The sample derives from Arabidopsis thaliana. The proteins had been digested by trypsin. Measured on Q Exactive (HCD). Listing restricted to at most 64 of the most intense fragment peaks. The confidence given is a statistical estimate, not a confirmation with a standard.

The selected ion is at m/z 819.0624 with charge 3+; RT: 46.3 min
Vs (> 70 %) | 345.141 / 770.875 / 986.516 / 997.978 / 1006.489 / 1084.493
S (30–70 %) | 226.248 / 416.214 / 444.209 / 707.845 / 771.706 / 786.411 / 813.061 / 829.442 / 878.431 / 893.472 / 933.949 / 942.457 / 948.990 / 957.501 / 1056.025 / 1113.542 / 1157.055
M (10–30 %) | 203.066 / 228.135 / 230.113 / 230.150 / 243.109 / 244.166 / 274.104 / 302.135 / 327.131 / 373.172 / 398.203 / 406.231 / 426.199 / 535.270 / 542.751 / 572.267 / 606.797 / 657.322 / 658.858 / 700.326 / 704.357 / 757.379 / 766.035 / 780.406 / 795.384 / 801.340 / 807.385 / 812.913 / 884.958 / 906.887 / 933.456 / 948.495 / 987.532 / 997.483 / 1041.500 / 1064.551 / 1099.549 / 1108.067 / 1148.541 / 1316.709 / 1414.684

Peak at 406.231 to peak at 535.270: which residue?
The spacing of 129.039 matches glutamate (E), whose residue mass is 129.043.

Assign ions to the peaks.
y4 = 406.231, y5 = 535.270, y7 = 801.340, y10 = 1084.493, y10++ = 542.751, y11++ = 606.797, y12++ = 657.322, y13 = 1414.684, y13++ = 707.845, y14++ = 757.379, y16++ = 878.431, y17++ = 942.457, y18++ = 1006.489, y19++ = 1056.025, y20++ = 1113.542, y21++ = 1157.055, y21+++ = 771.706, y22+++ = 795.384, b3 = 230.113, b4 = 345.141, b5 = 444.209, b6 = 572.267, b7 = 700.326, b10 = 1041.500, y10-H3PO4 = 986.516, y13-H3PO4 = 1316.709, y13-H3PO4++ = 658.858, y16-H3PO4++ = 829.442, y17-H3PO4++ = 893.472, y17-H2O++ = 933.456, y17-NH3++ = 933.949, y18-H3PO4++ = 957.501, y18-H2O++ = 997.483, y18-NH3++ = 997.978, y20-H3PO4++ = 1064.551, y21-H3PO4++ = 1108.067, y21-NH3++ = 1148.541, b4-H2O = 327.131, b5-H2O = 426.199, a5 = 416.214, precursor-H3PO4+++ = 786.411, precursor-H2O+++ = 813.061, int(SD) = 203.066, int(VQ) = 228.135, int(TK) = 230.150, int(QN) = 243.109, int(ASD) = 274.104, int(SDV) = 302.135, int(ASDV) = 373.172

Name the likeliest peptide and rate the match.
  AASDVQQNQVTTKPSVS[+79.9663]VESTAK: highly likely, 95%